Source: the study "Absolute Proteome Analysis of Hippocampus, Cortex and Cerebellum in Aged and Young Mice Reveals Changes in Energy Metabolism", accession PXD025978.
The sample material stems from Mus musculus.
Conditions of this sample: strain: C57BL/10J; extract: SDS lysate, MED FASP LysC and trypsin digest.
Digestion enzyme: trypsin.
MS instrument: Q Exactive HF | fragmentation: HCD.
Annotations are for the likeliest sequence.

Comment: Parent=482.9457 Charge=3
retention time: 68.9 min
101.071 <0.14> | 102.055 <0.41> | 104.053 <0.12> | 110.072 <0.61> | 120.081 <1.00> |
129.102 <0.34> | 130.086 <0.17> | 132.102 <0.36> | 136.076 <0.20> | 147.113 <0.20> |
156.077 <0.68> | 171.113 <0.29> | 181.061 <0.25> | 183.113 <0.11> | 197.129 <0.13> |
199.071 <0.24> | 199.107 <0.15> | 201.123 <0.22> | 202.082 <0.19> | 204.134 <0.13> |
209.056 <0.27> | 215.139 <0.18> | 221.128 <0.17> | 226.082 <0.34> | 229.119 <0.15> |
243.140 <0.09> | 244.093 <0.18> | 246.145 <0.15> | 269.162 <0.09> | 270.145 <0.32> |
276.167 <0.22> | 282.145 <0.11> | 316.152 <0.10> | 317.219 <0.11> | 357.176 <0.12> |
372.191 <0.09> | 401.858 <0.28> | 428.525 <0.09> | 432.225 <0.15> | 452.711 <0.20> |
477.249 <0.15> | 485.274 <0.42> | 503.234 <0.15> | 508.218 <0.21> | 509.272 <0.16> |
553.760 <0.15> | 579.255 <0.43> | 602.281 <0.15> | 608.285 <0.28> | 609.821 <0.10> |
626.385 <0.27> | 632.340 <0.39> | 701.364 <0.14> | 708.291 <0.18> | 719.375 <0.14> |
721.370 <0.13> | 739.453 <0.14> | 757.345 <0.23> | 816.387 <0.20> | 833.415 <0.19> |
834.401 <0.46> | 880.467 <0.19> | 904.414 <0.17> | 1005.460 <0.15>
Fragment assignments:
147.11  y1
204.13  y2
317.22  y3
880.47  b7
509.27  b8++
129.10  y1-H2O
130.09  y1-NH3
432.23  b7-NH3++
101.07  imm(Q)
110.07  imm(H)
120.08  imm(F)
136.08  imm(Y)
Putative peptide: ATLRYFQHLLGK (highly likely, 90%)
Modifications: none
Mass error: +0.7 ppm
Backbone bonds with an ion: 5 of 11
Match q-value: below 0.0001
Taxon: Mus musculus
Neutral mass: 1445.815 Da
Apparently also in the isolation window: KNELFSNL/2 at m/z 482.76, with y1 132.10, y2 246.15, b3 372.19, b4 485.27, b5 632.34, b6 719.38, b7 833.42